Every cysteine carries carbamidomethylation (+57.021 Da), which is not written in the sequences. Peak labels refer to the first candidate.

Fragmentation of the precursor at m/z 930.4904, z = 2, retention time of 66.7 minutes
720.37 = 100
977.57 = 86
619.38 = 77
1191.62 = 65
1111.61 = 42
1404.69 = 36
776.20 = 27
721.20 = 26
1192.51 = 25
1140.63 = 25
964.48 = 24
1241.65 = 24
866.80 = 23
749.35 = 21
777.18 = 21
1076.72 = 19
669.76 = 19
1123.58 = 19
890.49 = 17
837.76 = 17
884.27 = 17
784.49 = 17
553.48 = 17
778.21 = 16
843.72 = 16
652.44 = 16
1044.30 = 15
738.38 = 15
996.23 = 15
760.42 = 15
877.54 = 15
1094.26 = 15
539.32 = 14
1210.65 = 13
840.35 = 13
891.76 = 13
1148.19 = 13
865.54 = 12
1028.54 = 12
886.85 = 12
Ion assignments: 619.38: y5 | 720.37: y6 +T | 890.49: y8 +GI | 977.57: y9 +S | 1076.72: y10 +V | 1191.62: y11 +D | 1404.69: y13 +NV | 784.49: b7 | 1140.63: b11 | 1241.65: b12 +T | 652.44: b6-17 | 865.54: b8-18 | 1123.58: b11-17 | 721.20: y6 isotope | 1192.51: y11 isotope
Assignment: VNIENVDVSGITPDIFK
Confidence: highly likely
Formula: C83H134N20O28; Monoisotopic mass: 1858.9676 Da; Explained intensity: 56%; Backbone bonds with an ion: 7 of 16; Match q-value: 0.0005; Precursor neutral mass: 1858.966 Da; Residues the ladder does not order: V1-E4, N5-V6, G10-I11, P13-K17

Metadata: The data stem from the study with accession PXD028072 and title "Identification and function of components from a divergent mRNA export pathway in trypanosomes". The sample was taken from Trypanosoma cruzi Dm28c. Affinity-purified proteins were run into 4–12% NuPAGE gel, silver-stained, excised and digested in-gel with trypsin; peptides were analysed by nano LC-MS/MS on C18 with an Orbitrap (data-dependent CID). Sample conditions: strain: Dm28c; treatment: pull-down bait TceIF4AIII. The proteins had been digested by trypsin. The peptides were measured on LTQ Orbitrap XL ETD. Expect fragment mass errors of up to 0.5 m/z.